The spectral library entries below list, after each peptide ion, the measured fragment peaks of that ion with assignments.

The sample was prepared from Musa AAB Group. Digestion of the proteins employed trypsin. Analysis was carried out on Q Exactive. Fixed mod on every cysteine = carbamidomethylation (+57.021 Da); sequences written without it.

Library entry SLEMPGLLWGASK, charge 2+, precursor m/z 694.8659
197.128 / 4
199.180 / 4
201.123 / 51 b(2)
203.120 / 13
213.153 / 32
215.138 / 5
231.097 / 4
233.095 / 13
243.123 / 5
249.133 / 19
261.089 / 13
272.171 / 4
277.155 / 7
329.181 / 5
330.166 / 64 b(3)
362.203 / 6 y(4)
385.206 / 4
461.205 / 4 b(4)
464.766 / 16 y(9)++
524.241 / 4
530.281 / 5 y(10)++
548.280 / 27 y(5)
617.380 / 5
619.318 / 11
661.365 / 5 y(6)
687.403 / 16
687.729 / 6
691.367 / 4
704.409 / 23
717.332 / 5
725.742 / 4
733.361 / 28
734.350 / 19
740.323 / 5
758.391 / 5
768.425 / 5
768.757 / 5
769.087 / 10
769.426 / 10
811.435 / 6
811.772 / 12
812.102 / 6
817.495 / 17
831.469 / 6 y(8)
832.428 / 5
838.929 / 4
849.438 / 13
849.784 / 5
855.116 / 26
855.448 / 45
855.784 / 43
888.479 / 6
904.527 / 29
928.526 / 100 y(9)
946.473 / 11
947.458 / 6
1004.533 / 6
1059.567 / 17 y(10)
1060.555 / 12
1075.558 / 11
1188.608 / 15 y(11)
1291.576 / 6
1522.742 / 7
2428.432 / 4
Estimated confidence: 99%